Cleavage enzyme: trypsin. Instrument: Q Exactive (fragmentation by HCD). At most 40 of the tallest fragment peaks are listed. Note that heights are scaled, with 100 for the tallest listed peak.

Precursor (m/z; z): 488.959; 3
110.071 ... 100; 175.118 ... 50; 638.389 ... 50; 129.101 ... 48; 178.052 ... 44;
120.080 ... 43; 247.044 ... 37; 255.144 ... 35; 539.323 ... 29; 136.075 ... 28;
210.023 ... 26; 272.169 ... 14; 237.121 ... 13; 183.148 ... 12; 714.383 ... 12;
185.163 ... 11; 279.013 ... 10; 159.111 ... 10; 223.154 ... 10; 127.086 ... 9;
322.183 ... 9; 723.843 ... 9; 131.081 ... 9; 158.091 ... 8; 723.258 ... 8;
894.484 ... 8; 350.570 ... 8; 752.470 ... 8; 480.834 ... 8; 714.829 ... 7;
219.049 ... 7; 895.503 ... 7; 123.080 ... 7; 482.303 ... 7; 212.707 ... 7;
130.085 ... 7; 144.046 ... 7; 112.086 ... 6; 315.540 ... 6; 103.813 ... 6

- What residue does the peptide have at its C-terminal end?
  Arginine [R].

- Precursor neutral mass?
  The expression (m/z − 1.00728) × 3 evaluates to 1463.855 Da.

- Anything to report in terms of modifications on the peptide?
  No modification to report.

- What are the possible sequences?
  KTYLAHIVGPIPR
Est. probability: 99%

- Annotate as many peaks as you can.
  110.071: imm H | 112.086: imm R-NH3 | 136.075: imm Y | 158.091: y1-NH3 | 175.118: y1 | 255.144: y2-NH3 | 272.169: y2 | 322.183: internal-LAH | 482.303: y4 | 539.323: y5 | 638.389: y6 | 714.383: b6